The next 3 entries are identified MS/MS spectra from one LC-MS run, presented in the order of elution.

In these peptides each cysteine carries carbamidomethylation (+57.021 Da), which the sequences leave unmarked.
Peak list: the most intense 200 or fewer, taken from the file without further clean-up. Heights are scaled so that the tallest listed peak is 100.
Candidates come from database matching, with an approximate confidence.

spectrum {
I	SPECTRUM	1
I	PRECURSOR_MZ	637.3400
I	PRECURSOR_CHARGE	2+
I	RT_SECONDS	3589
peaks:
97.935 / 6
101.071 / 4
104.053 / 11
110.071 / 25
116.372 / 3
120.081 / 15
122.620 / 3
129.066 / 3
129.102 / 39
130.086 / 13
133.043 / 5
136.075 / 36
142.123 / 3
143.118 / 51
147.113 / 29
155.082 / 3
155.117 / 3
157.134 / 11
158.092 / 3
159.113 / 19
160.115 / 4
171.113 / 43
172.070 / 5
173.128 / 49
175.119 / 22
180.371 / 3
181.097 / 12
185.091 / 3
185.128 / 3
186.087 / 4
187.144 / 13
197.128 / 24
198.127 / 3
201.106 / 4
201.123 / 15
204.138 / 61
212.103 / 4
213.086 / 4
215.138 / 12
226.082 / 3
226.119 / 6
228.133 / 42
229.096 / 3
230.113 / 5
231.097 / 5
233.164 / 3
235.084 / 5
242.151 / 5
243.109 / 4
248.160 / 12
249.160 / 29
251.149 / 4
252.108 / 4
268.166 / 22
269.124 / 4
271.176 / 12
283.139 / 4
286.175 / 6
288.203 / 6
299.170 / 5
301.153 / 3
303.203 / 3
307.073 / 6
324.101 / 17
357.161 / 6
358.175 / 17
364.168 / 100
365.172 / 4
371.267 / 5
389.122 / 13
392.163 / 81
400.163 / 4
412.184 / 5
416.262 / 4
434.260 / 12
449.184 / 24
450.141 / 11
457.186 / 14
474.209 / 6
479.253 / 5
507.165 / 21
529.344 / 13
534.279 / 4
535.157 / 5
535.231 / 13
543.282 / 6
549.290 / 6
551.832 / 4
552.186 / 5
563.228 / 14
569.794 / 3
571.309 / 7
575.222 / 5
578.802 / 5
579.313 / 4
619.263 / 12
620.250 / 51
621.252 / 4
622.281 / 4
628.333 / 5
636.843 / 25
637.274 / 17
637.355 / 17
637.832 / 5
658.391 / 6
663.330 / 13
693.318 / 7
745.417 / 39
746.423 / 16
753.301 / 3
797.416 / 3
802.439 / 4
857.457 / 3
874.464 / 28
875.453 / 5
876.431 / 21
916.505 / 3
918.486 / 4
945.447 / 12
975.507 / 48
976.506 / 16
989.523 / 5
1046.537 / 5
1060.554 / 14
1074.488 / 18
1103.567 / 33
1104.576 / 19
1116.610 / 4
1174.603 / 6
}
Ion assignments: 175.12 y1 +R, 288.20 y2 +I, 416.26 y3 +Q, 529.34 y4 +L, 658.39 y5 +E, 745.42 y6 +S, 874.46 y7 +E, 975.51 y8 +T, 1046.54 y9 +A, 1103.57 y10 +G, 1174.60 y11 +A, 171.11 b2 +VA, 228.13 b3 +G, 299.17 b4 +A, 158.09 y1-17, 271.18 y2-17, 479.25 y8-18^2, 543.28 y10-18^2, 578.80 y11-18^2, 143.12 a2, 628.33 parent-18^2, 212.10 internal GAT-18, 230.11 internal GAT, 301.15 internal AGAT, 101.07 immonium Q, 746.42 y6 13C, 976.51 y8 13C, 1104.58 y10 13C
Hits:
  VAGATESELQIR | 99%
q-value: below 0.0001 | Organism: Nematostella vectensis

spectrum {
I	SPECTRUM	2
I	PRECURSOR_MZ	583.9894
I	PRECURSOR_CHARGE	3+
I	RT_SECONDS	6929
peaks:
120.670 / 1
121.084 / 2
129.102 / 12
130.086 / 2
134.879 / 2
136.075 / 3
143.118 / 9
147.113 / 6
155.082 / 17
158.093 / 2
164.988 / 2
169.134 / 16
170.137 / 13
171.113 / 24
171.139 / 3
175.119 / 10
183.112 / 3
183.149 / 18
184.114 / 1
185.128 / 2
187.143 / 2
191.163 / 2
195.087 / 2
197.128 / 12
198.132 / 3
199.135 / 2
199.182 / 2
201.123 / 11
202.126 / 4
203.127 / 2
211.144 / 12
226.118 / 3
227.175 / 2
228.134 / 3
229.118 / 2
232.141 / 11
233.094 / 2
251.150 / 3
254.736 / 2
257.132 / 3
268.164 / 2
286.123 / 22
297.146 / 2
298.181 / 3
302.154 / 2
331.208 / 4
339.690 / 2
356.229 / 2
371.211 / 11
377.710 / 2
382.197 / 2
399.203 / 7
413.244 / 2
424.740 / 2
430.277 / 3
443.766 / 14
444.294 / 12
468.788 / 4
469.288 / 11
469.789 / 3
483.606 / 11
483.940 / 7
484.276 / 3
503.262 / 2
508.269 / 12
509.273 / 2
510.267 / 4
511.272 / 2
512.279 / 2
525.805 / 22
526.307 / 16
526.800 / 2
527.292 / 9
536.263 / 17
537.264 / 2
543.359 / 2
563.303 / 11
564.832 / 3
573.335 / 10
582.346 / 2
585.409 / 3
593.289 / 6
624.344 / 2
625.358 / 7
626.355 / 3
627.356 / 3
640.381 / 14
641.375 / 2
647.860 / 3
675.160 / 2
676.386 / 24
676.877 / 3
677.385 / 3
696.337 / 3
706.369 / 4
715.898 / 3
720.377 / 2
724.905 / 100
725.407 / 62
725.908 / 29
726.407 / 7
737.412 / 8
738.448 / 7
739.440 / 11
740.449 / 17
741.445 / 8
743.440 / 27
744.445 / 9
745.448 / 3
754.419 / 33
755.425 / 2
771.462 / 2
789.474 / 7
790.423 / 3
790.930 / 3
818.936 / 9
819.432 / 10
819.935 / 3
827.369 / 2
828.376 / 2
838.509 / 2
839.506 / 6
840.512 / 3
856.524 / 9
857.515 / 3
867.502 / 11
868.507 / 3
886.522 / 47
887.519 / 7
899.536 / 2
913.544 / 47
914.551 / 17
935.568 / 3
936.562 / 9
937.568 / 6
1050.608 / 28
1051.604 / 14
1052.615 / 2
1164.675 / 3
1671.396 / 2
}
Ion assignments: 175.12 y1 +R, 232.14 y2 +G, 331.21 y3 +V, 444.29 y4 +L, 573.34 y5 +E, 743.44 y7 +GL, 856.52 y8 +L, 913.54 y9 +G, 1050.61 y10 +H, 525.81 y10^2, 582.35 y11^2 +L, 647.86 y12^2 +M, 676.39 y13^2 +G, 724.91 y14^2 +P, 483.61 y14^3, 790.42 y15^2 +M, 818.94 y16^2 +G, 171.11 b2 +IG, 302.15 b3 +M, 399.20 b4 +P, 158.09 y1-17, 838.51 y8-18, 839.51 y8-17, 715.90 y14-18^2, 143.12 a2, 371.21 a4, 155.08 internal PG, 195.09 internal HG, 228.13 internal GLG, 251.15 internal LH, 286.12 internal GMP, 536.26 internal PGMLH, 593.29 internal PGMLHG, 483.94 y14^3 13C, 484.28 y14^3 13C2, 526.31 y10^2 13C, 537.26 internal PGMLH 13C, 725.41 y14^2 13C, 725.91 y14^2 13C2, 726.41 y14^2 13C3, 744.45 y7 13C, 745.45 y7 13C2, 790.93 y15^2 13C, 819.43 y16^2 13C, 819.94 y16^2 13C2, 840.51 y8-17 13C, 914.55 y9 13C, 1051.60 y10 13C, 1052.62 y10 13C2
Hits:
  IGMPGMLHGLGLELVGR | 99%
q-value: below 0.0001 | Organism: Nematostella vectensis

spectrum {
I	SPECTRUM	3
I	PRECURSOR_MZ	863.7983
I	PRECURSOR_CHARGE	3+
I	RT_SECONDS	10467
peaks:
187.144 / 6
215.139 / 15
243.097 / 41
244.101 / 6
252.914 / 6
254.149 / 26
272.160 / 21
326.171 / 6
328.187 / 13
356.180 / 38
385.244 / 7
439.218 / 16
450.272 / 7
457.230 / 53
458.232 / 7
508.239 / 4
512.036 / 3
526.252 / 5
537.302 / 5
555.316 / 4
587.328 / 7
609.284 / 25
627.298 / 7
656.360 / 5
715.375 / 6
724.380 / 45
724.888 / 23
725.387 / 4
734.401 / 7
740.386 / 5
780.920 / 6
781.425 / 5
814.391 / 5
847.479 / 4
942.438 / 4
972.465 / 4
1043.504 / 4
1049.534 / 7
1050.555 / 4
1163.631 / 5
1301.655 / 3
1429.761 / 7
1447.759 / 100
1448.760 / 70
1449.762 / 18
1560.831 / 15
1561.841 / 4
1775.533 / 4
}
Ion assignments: 450.27 y4, 587.33 y5 +H, 734.40 y6 +F, 847.48 y7 +I, 1049.53 y9 +SD, 1447.76 y13, 724.38 y13^2, 1560.83 y14 +I, 780.92 y14^2, 243.10 b2 +(+42.01)-AE, 356.18 b3 +L, 457.23 b4 +T, 1429.76 y13-18, 715.38 y13-18^2, 439.22 b4-18, 526.25 b5-18, 627.30 b6-18, 740.39 b7-18, 328.19 a3, 187.14 internal LT-28, 215.14 internal LT, 254.15 internal TLG-18, 272.16 internal TLG, 385.24 internal LGTI, 244.10 b2 13C, 458.23 b4 13C, 724.89 y13^2 13C, 725.39 y13^2 13C2, 781.43 y14^2 13C, 1448.76 y13 13C, 1449.76 y13 13C2, 1561.84 y14 13C
Hits:
  (+42.01)-AELTSTLGTIIPTSLSDIFHGFVK | 90%
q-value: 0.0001 | Organism: Nematostella vectensis

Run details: In terms of species, the sample is from Nematostella vectensis. Proteolytic enzyme: trypsin. Mass spectrometer Q Exactive, fragmentation HCD.